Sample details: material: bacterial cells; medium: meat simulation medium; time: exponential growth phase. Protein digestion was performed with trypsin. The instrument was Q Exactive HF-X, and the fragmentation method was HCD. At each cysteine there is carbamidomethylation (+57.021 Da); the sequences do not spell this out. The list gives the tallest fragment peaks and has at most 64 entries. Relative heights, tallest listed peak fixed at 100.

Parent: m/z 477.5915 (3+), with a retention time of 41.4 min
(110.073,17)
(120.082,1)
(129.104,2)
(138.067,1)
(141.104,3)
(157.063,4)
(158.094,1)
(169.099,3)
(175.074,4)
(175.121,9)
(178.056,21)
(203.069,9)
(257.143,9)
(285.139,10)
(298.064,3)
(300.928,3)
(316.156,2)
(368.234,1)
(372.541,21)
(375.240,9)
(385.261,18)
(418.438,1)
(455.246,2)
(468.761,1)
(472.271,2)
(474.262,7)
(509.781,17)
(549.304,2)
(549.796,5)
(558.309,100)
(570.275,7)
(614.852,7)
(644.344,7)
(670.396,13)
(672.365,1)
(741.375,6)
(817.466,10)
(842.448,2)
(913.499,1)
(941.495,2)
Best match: SDIPAFRPGDTVR
Confidence: 0.99
Next best: -
Modifications: none | Calculated mass: 1429.7314 Da | Precursor error: +14.9 ppm | Share of listed intensity explained: 62% | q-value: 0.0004 | Taxon: Carnobacterium maltaromaticum
Peaks accounted for:
m/z 558.309: y10++
m/z 372.541: y10+++
m/z 509.781: y9++
m/z 203.069: b2
m/z 375.240: y3
m/z 175.121: y1
m/z 614.852: y11++
m/z 474.262: y8++
m/z 644.344: y6
m/z 549.796: y10-NH3++
m/z 175.074: a2
m/z 169.099: int. PA
m/z 141.104: int. PA-CO
m/z 472.271: int. PAFR
m/z 941.495: b9
m/z 316.156: b3
m/z 549.304: y10-H2O++
m/z 120.082: imm. F
m/z 672.365: y12++
m/z 158.094: y1-NH3
m/z 913.499: a9